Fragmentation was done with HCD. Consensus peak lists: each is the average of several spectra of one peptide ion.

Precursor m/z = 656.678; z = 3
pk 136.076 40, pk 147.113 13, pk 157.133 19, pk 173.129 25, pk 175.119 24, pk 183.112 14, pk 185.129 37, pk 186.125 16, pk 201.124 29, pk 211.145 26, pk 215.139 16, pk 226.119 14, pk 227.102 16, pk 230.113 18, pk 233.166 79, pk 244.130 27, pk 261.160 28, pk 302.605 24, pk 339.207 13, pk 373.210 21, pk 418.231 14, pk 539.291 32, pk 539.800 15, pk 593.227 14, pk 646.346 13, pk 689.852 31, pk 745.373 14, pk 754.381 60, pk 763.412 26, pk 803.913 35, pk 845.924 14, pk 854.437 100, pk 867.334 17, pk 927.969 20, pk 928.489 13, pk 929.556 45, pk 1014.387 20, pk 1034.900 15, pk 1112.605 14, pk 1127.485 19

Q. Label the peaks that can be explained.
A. 175.119 y1 +R; 418.231 y7^2+; 539.291 y9^2+ +LE; 646.346 y11^2+ +VD; 689.852 y12^2+ +S; 754.381 y13^2+ +E; 803.913 y14^2+ +V; 854.437 y15^2+ +T; 927.969 y16^2+ +F; 261.160 b2 +LF; 745.373 y13-18^2+; 845.924 y15-17^2+; 233.166 a2; 173.129 int(TV-28); 183.112 int(TV-18); 201.124 int(TV); 539.800 y9^2+ isotope

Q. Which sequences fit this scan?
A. LFTVESVDLEFSNGVRR (0.99)

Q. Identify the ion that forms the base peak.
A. The identity of the m/z 854.437 peak is y15^2+: the last 15 residues (TVESVDLEFSNGVRR), charge 2+.